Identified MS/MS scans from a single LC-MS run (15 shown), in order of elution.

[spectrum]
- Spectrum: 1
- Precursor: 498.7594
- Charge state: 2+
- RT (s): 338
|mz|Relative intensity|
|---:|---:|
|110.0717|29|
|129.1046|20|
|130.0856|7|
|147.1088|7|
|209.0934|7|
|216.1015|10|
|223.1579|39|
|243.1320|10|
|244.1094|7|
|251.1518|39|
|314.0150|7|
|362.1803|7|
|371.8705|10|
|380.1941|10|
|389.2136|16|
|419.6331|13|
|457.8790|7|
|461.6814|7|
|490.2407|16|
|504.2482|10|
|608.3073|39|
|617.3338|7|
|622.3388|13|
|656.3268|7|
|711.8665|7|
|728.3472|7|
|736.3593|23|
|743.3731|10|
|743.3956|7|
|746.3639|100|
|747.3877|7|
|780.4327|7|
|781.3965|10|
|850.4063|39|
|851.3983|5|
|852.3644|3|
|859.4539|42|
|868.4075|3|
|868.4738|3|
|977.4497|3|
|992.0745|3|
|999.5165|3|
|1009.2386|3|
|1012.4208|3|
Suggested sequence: HIEIDQNK [99%]
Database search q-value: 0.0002 | Neutral mass: 995.504 Da | Stretches of unproven order: none
Marked peaks: 746.3639 = y6, 859.4539 = y7, 223.1579 = a2, 251.1518 = b2, 608.3073 = b5, 850.4063 = b7, 110.0717 = imm H, 736.3593 = b6, 389.2136 = y3, 490.2407 = parent-NH3^2, 380.1941 = b3, 504.2482 = y4, 728.3472 = y6-H2O, 130.0856 = y1-NH3, 244.1094 = y4-NH3^2, 362.1803 = b3-H2O, 617.3338 = y5

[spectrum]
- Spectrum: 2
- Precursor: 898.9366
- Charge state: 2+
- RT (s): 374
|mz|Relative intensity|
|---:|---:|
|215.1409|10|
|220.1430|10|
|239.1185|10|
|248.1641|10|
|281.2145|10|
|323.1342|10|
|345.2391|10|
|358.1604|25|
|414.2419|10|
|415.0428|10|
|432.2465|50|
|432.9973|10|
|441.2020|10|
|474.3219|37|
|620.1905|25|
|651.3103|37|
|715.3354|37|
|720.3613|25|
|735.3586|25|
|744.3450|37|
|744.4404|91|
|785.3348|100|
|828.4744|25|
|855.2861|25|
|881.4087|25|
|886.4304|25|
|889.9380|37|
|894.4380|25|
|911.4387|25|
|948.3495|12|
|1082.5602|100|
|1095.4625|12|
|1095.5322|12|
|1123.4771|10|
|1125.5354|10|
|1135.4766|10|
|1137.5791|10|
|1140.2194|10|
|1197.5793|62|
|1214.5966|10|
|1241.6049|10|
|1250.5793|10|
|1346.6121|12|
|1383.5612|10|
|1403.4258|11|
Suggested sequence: ELDNKDPVTTHDPSTK [90%]
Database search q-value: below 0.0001 | Neutral mass: 1795.859 Da | Stretches of unproven order: E1-D3, N4-K5, P7-V8, T9-H11, P13-S14, T15-K16
Marked peaks: 1082.5602 = y10, 1197.5793 = y11, 432.2465 = y4, 651.3103 = int PVTTHD, 715.3354 = b6, 889.9380 = parent-H2O^2, 358.1604 = b3, 720.3613 = y13^2, 886.4304 = y8, 894.4380 = b8-NH3, 911.4387 = b8, 1095.5322 = b10-H2O, 215.1409 = a2, 248.1641 = y2, 414.2419 = y4-H2O, 1250.5793 = b11

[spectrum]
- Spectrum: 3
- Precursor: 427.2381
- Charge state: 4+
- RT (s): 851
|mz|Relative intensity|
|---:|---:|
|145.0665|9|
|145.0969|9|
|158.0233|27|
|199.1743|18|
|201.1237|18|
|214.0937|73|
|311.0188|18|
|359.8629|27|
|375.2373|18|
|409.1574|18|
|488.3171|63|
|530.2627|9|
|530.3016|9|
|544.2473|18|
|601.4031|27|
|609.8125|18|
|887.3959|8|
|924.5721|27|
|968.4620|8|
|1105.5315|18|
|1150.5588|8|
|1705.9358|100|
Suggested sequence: SGDKGSHIVSHLILSR [90%]
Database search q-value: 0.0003 | Neutral mass: 1704.923 Da | Stretches of unproven order: S1-I8, V9-S10, L14-R16
Marked peaks: 1705.9358 = parent, 488.3171 = y4, 601.4031 = y5, 924.5721 = y8, 375.2373 = y3, 609.8125 = b12^2, 1105.5315 = b11, 968.4620 = b10

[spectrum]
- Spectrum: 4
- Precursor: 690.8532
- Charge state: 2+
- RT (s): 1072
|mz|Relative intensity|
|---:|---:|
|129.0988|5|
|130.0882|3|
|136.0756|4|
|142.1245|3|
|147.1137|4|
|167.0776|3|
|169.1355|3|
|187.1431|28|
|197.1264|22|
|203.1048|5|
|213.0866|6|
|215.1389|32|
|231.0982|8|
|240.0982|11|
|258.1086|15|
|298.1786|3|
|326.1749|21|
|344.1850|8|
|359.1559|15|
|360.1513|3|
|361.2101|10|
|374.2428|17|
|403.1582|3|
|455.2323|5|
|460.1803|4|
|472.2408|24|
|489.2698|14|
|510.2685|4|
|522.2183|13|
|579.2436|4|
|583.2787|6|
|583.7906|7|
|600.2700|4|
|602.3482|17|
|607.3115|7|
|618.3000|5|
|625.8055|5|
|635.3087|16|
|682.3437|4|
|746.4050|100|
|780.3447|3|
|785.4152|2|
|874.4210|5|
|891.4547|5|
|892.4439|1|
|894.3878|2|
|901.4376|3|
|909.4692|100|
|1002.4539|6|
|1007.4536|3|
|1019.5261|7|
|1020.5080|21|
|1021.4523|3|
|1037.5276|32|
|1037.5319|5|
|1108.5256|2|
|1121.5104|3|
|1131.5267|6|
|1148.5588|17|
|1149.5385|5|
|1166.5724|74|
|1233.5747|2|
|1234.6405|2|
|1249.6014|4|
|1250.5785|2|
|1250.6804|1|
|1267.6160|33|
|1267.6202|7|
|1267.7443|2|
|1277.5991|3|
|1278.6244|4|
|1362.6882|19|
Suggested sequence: ITEQYGSLDNLK [99%]
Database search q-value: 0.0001 | Neutral mass: 1379.692 Da | Stretches of unproven order: G6-S7
Marked peaks: 909.4692 = y8, 746.4050 = y7, 1166.5724 = y10, 1267.6160 = y11, 215.1389 = b2, 1037.5276 = y9, 187.1431 = a2, 472.2408 = b4, 197.1264 = b2-H2O, 326.1749 = b3-H2O, 1020.5080 = y9-NH3, 374.2428 = y3, 1148.5588 = y10-H2O, 602.3482 = y5, 635.3087 = b5, 359.1559 = int TEQ, 258.1086 = int EQ, 489.2698 = y4, 522.2183 = int TEQY, 240.0982 = int EQ-H2O, 231.0982 = int TE, 344.1850 = b3, 607.3115 = a5, 1019.5261 = y9-H2O, 583.7906 = y10^2, 213.0866 = int TE-H2O, 455.2323 = y8^2, 625.8055 = y11-NH3^2, 1149.5385 = y10-NH3, 203.1048 = int TE-CO, 874.4210 = b8-H2O, 891.4547 = y8-H2O, 147.1137 = y1, 510.2685 = y9-H2O^2, 1249.6014 = y11-H2O, 136.0756 = imm Y, 682.3437 = parent-NH3^2, 1007.4536 = b9, 130.0882 = y1-NH3, 1121.5104 = b10, 1250.5785 = y11-NH3, 892.4439 = b8

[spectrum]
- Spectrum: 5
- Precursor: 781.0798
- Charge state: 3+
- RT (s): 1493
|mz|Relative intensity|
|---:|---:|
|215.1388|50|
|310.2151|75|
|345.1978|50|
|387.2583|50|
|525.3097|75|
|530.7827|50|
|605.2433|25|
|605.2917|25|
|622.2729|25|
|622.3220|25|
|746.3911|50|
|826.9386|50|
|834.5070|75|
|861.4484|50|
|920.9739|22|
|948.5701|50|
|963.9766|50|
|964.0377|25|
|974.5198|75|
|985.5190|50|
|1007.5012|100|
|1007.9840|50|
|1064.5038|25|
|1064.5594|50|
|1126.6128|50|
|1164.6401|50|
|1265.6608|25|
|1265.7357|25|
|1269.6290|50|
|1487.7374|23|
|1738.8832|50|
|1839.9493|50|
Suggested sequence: LTISSTSGDTLTSENPIVQHLK [90%]
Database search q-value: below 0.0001 | Neutral mass: 2340.218 Da | Stretches of unproven order: L1-T2, S7-L11, S13-E14, P16-V18, Q19-K22
Marked peaks: 1007.5012 = y19^2, 310.2151 = b3-H2O, 525.3097 = y4, 834.5070 = y7, 215.1388 = b2, 530.7827 = y9-NH3^2, 861.4484 = y16-NH3^2, 948.5701 = y8, 963.9766 = y18^2, 1164.6401 = y10, 1738.8832 = y16, 1839.9493 = y17, 1265.6608 = y11

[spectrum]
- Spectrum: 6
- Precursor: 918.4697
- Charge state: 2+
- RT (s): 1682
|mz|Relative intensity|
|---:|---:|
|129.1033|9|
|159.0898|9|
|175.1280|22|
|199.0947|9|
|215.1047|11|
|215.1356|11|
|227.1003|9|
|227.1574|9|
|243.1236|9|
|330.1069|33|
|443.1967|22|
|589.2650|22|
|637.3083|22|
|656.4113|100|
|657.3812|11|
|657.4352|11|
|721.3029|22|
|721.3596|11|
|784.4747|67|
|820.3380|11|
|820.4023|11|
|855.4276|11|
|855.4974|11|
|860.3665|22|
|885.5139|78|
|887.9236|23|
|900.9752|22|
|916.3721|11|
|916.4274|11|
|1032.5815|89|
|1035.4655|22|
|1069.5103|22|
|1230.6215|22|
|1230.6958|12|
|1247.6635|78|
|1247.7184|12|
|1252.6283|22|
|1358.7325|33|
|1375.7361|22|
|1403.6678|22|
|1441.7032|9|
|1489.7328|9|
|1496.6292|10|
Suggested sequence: ESMLQNTFTQPSALIR [90%]
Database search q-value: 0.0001 | Neutral mass: 1834.925 Da | Stretches of unproven order: E1-L4, N6-T7, P11-R16
Marked peaks: 656.4113 = y6, 1032.5815 = y9, 1247.6635 = y11, 885.5139 = y8, 784.4747 = y7, 330.1069 = b3-H2O, 443.1967 = b4-H2O, 589.2650 = b5, 1375.7361 = y12

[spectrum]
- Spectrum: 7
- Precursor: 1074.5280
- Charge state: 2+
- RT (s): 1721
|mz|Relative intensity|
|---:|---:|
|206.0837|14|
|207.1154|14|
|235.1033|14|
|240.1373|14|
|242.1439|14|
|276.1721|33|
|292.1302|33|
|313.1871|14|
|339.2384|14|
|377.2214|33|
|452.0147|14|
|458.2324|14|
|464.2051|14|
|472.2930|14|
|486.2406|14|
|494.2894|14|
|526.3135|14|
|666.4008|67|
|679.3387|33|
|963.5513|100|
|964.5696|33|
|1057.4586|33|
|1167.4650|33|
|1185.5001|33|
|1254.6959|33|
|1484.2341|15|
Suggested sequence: AYGIATDSDYQPTVTSALFK [90%]
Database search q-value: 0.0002 | Neutral mass: 2147.041 Da | Stretches of unproven order: A1-Y2, I4-D9, P12-K20
Marked peaks: 963.5513 = y9, 276.1721 = y2-H2O, 292.1302 = b3, 1057.4586 = b10, 1185.5001 = b11, 1254.6959 = y11, 207.1154 = a2, 235.1033 = b2, 458.2324 = b5-H2O

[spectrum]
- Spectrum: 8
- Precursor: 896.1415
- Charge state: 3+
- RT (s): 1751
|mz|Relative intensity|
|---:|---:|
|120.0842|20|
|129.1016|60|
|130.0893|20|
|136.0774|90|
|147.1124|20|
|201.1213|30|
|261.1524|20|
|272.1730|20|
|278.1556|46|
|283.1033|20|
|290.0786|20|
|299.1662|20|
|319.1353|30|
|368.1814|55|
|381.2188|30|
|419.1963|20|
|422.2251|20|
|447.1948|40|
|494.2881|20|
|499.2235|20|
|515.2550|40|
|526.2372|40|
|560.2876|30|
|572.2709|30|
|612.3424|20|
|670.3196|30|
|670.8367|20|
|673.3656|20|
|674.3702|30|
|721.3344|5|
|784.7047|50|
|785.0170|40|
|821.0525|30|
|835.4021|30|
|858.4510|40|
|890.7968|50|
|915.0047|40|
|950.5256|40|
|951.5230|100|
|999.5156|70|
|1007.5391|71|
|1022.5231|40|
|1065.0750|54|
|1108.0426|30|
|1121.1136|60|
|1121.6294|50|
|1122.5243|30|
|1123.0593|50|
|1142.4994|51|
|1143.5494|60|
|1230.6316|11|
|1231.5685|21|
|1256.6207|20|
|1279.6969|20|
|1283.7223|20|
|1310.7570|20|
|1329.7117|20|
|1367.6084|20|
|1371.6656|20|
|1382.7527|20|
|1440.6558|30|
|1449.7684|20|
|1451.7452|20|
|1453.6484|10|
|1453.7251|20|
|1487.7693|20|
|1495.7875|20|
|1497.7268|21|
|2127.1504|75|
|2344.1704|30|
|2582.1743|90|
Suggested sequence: FGNQLLNAAWNKEHIQSIQISFK [90%]
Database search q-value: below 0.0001 | Neutral mass: 2685.403 Da | Stretches of unproven order: F1-N3, N7-A8, A9-K12, E13-I15, Q16-Q19, S21-F22
Marked peaks: 2127.1504 = y18, 1007.5391 = y17^2, 129.1016 = y1-H2O, 447.1948 = b4, 858.4510 = b8, 915.0047 = y15^2, 950.5256 = y8, 319.1353 = b3, 381.2188 = y3, 560.2876 = b5, 147.1124 = y1, 494.2881 = y4, 670.8367 = b12-NH3^2, 673.3656 = b6, 1329.7117 = y11

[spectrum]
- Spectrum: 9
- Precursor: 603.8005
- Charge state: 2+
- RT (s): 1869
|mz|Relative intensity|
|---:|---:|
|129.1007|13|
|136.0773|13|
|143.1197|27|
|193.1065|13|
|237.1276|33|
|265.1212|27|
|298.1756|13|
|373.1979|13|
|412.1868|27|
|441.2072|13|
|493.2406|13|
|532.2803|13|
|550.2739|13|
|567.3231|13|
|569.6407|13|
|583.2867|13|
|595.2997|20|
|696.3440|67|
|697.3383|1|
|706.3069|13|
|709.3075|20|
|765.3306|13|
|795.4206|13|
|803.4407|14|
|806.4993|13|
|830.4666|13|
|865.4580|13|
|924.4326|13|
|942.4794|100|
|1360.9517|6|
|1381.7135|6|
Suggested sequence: TYFVTWFSR [99%]
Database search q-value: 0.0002 | Neutral mass: 1205.586 Da | Stretches of unproven order: T1-Y2, W6-R9
Marked peaks: 942.4794 = y7, 696.3440 = y5, 237.1276 = a2, 265.1212 = b2, 412.1868 = b3, 595.2997 = y4, 136.0773 = imm Y, 493.2406 = b4-H2O, 795.4206 = y6

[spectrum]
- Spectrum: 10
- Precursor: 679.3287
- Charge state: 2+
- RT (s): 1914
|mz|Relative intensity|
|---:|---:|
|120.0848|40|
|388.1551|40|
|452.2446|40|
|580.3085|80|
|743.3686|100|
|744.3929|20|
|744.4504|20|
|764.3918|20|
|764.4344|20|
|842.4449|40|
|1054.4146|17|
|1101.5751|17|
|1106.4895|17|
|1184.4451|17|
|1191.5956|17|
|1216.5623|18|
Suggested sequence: (-17.03)-QFEQVYQSAFK [90%]
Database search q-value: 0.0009 | Neutral mass: 1356.643 Da | Stretches of unproven order: Q1-E3, S8-K11
Marked peaks: 743.3686 = y6, 580.3085 = y5, 388.1551 = b3, 452.2446 = y4, 842.4449 = y7

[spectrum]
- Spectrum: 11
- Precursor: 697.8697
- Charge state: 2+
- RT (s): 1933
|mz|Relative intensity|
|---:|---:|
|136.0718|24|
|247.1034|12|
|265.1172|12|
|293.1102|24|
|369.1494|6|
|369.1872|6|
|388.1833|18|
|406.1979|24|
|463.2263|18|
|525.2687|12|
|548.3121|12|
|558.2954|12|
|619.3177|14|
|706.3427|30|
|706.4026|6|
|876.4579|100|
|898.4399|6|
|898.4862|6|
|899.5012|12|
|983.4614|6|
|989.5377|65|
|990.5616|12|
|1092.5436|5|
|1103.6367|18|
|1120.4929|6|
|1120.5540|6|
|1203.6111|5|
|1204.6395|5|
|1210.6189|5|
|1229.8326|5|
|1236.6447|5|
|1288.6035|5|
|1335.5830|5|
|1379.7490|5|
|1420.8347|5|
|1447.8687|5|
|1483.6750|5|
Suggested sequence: EYILGLSMELAR [90%]
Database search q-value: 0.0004 | Neutral mass: 1393.725 Da | Stretches of unproven order: E1-Y2, G5-L6, M8-R12
Marked peaks: 876.4579 = y8, 989.5377 = y9, 706.3427 = y6, 136.0718 = imm Y, 293.1102 = b2, 406.1979 = b3, 388.1833 = b3-H2O, 619.3177 = y5, 265.1172 = a2, 558.2954 = b5-H2O

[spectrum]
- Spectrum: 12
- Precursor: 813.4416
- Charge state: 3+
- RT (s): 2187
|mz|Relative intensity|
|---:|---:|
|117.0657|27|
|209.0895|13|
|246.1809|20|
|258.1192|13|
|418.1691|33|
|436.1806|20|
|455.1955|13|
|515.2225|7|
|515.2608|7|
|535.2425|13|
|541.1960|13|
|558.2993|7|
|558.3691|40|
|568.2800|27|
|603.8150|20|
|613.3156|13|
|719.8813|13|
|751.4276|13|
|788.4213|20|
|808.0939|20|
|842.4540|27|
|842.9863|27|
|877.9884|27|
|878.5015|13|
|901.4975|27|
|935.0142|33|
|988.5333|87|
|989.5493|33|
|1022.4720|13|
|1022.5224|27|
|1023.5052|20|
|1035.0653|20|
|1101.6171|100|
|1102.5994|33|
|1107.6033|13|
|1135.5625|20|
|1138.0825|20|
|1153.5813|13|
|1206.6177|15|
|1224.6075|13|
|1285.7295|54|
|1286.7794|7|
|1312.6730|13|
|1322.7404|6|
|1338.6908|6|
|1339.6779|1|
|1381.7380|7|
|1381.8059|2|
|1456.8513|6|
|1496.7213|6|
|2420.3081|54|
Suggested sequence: QPGSTVNAGDILAILSLDDPSKVK [90%]
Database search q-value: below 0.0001 | Neutral mass: 2437.303 Da | Stretches of unproven order: Q1-S4, T5-V6, A8-L12, P20-K22, V23-K24
Marked peaks: 1101.6171 = y10, 988.5333 = y9, 1285.7295 = y12, 558.3691 = y5, 935.0142 = y18^2, 877.9884 = y17^2, 901.4975 = y8, 246.1809 = y2, 788.4213 = y7, 1035.0653 = y20^2, 1135.5625 = b12-H2O, 1138.0825 = b23-NH3^2, 1206.6177 = b13-H2O, 1022.4720 = b11-H2O, 209.0895 = b2-NH3, 1153.5813 = b12, 1224.6075 = b13, 1381.8059 = y13-NH3

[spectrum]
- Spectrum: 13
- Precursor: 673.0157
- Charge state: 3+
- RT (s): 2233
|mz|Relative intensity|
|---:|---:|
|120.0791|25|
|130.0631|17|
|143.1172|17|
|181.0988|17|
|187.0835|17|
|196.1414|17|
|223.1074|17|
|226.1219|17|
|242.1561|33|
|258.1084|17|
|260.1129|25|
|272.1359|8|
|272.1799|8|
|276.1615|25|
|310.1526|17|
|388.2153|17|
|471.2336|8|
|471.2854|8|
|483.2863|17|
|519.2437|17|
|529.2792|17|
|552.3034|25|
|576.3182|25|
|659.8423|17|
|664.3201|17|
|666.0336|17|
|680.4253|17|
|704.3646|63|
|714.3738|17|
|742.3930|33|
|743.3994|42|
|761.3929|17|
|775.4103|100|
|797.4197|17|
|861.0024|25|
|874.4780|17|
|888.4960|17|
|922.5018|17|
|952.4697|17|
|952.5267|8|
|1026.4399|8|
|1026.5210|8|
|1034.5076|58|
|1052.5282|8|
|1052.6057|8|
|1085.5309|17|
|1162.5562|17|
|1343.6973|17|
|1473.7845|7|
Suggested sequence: VC(+57.02)NALALLQC(+57.02)VASNVQTR [90%]
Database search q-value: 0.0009 | Neutral mass: 2016.025 Da | Stretches of unproven order: V1-L7, S13-Q16, T17-R18
Marked peaks: 775.4103 = y7, 704.3646 = y6, 1034.5076 = y9, 742.3930 = b7, 276.1615 = y2, 874.4780 = y8, 1162.5562 = y10

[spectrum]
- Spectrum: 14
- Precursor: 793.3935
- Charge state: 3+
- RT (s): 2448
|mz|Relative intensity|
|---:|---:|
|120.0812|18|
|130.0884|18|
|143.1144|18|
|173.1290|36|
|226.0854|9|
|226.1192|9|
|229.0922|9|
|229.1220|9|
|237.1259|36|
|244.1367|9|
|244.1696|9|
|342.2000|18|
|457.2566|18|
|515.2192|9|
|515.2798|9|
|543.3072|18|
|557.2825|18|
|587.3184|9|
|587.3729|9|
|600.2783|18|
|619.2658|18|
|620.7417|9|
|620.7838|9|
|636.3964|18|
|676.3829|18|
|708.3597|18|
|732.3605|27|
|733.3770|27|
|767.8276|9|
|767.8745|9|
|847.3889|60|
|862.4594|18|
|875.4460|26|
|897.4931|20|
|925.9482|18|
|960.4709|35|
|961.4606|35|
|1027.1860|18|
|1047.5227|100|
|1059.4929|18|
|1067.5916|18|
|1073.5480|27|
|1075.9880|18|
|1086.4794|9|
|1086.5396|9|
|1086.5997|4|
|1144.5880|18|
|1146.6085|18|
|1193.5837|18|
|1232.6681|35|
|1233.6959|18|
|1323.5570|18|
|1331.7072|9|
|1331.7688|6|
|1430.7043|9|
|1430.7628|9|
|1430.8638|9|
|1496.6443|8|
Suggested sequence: TVSSGSLNTTEDLLLDLMDEPK [90%]
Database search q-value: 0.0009 | Neutral mass: 2377.159 Da | Stretches of unproven order: T1-T10, E11-L13, M18-E20, P21-K22
Marked peaks: 847.3889 = y7, 173.1290 = a2, 960.4709 = y8, 732.3605 = y6, 1073.5480 = y9, 130.0884 = y1-NH3, 342.2000 = int DLL, 619.2658 = y5, 1059.4929 = b11-H2O, 244.1696 = y2, 1430.7043 = y12

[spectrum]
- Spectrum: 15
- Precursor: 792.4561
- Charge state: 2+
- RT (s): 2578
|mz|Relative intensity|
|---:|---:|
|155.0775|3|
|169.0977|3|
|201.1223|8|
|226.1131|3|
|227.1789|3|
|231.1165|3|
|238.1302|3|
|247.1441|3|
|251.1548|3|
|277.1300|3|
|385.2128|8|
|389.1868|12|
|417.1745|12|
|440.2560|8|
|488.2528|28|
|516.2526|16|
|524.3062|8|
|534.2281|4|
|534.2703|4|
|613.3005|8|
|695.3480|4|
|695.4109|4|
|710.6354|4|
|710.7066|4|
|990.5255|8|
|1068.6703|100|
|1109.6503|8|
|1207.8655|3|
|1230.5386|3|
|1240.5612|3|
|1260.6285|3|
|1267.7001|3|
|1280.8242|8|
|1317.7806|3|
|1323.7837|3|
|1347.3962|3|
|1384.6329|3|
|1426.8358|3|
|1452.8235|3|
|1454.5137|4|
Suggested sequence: MGDLVPVLIDTVLAK [90%]
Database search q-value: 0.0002 | Neutral mass: 1582.898 Da | Stretches of unproven order: M1-D3, V7-K15
Marked peaks: 1068.6703 = y10, 488.2528 = a5, 516.2526 = b5, 417.1745 = b4, 389.1868 = a4, 201.1223 = y2-NH3, 385.2128 = int GDLV, 613.3005 = b6, 1280.8242 = y12

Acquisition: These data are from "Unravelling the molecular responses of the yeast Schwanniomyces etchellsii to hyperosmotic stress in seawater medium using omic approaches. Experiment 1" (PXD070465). Digestion enzyme: trypsin. Data acquired on TripleTOF 6600+.